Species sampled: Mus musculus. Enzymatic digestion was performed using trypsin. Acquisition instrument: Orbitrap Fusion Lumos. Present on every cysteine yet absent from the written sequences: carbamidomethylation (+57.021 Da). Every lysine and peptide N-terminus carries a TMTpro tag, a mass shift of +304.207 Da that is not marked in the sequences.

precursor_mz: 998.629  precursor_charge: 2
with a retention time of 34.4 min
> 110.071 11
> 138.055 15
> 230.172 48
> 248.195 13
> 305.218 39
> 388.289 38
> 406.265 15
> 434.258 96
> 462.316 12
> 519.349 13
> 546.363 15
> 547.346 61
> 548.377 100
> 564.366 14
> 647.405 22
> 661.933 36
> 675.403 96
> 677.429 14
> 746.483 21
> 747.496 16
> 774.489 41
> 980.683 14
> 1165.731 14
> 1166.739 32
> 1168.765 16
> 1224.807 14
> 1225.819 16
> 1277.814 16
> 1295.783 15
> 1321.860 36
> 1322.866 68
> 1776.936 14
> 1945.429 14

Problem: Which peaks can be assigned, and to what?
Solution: y2 = 548.377, y3 = 980.683, y5 = 1224.807, y6 = 1321.860, b1 = 434.258, b2 = 547.346, b3 = 675.403, a1 = 406.265, a2 = 519.349, a3 = 647.405, internal-PPFK = 774.489, cleaved tag = 305.218, y5 M+1 = 1225.819

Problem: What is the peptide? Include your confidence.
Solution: EIQPPFKPK (99%)

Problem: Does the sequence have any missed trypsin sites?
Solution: Zero.

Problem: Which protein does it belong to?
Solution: Protein kinase C alpha type (Prkca, P20444), residues 609 to 617.